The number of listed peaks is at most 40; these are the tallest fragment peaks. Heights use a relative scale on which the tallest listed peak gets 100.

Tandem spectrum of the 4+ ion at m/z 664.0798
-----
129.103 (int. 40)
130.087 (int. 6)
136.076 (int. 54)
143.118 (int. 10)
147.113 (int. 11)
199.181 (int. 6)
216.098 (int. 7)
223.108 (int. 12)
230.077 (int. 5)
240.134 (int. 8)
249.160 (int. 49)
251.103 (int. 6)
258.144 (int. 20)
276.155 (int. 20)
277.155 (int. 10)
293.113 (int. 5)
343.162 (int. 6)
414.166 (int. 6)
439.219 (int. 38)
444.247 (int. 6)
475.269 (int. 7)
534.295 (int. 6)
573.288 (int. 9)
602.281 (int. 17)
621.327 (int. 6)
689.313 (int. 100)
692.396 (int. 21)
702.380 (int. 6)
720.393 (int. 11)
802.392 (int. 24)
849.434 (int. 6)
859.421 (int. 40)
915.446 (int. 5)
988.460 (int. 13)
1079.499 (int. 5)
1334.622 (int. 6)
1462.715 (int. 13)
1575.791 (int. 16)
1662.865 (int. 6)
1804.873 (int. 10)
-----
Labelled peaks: y1 +K (147.113) | y2 +E (276.155) | y3 +Y (439.219) | y4 +Y (602.281) | y5 +S (689.313) | y6 +I (802.392) | y7 +G (859.421) | y8 +E (988.460) | y11 +FAQ (1334.622) | y12 +K (1462.715) | y13 +I (1575.791) | y15 +ND (1804.873) | b2 +YI (277.155) | b4 +KE (534.295) | b5 +S (621.327) | b6 +V (720.393) | b7 +E (849.434) | y1-H2O (129.103) | y1-NH3 (130.087) | y2-H2O (258.144) | b6-H2O (702.380) | a2 (249.160) | a6 (692.396) | internal SY-CO (223.108) | internal ND (230.077) | internal SY (251.103) | internal YE (293.113) | internal VEN (343.162) | internal SYY (414.166) | internal KESV (444.247) | internal KFAQ (475.269) | immonium Y (136.076)
Proposed peptide: YIKESVENDIKFAQEGISYYEK
Confidence: 99%
Modified residues: none | Theoretical neutral mass: 2652.2959 Da | Protein match: Merozoite surface protein 1 (MSP1, Q8I0U8) | Position in protein: 1429-1450 | Protein's organism: Plasmodium falciparum | Observed mass: 2652.290 Da | Order taken from the database: Y1-I2, K3-E4, N8-D9, F12-Q14

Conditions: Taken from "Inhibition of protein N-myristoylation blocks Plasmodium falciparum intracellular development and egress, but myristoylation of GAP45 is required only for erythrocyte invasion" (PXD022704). Taxonomy: Plasmodium falciparum 3D7. Recorded for this sample: strain: 3D7; material: schizont-stage parasites (saponin-lysed infected erythrocytes); treatment: vehicle (DMSO); time: 11 hours labelling, 34 to 45 hours post-invasion; medium: RPMI 1640 with Albumax II; extract: YnMyr-labelled proteins, neutravidin enriched. The digestion used trypsin. Which instrument? Q Exactive.